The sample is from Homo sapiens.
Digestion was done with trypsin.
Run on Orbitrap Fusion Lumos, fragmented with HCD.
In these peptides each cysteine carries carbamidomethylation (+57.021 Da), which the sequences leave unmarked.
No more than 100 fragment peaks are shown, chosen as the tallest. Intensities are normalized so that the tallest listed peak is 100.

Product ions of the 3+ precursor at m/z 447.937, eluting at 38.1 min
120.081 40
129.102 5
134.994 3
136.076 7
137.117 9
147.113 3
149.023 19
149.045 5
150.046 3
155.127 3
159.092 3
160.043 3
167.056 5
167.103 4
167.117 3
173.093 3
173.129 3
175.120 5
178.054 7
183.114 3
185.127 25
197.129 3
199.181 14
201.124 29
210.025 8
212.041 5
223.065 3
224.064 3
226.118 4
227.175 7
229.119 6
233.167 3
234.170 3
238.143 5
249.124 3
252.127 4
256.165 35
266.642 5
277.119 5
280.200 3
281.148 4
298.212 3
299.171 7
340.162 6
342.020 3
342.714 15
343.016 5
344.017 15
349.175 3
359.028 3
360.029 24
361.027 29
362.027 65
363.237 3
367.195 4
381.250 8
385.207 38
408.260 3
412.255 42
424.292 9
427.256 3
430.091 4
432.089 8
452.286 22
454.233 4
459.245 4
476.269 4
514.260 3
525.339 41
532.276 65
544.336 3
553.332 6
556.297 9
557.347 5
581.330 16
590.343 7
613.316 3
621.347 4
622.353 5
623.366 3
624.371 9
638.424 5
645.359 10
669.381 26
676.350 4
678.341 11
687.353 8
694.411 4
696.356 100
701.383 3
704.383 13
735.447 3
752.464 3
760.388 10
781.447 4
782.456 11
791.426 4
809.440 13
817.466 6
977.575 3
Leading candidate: DLK(+8)PQNLLINR(+10)
Certainty: very strong
Modifications: a heavy SILAC label on K3 and a heavy SILAC label on R11 | Elemental formula: C46[13C]12H102N12[15N]6O17 | Calculated mass: 1340.7895 Da | Intensity explained: 19% | Cleavages seen: 8 of 10 | Source protein: Cyclin-dependent kinase 5 (CDK5, Q00535) | Position in protein: 126-136 | Order not fixed by the main ion series: D1-L2, P4-Q5
Assignments: 412.255 y(3) | 525.339 y(4) | 201.124 a(2) | 185.127 y(1) | 704.383 b(6) | 687.353 b(6)-NH3 | 299.171 y(2) | 590.343 b(5) | 817.466 b(7) | 229.119 b(2) | 638.424 y(5) | 557.347 y(9)²⁺ | 752.464 y(6) | 977.575 y(8) | 167.117 y(1)-H2O | 735.447 y(6)-NH3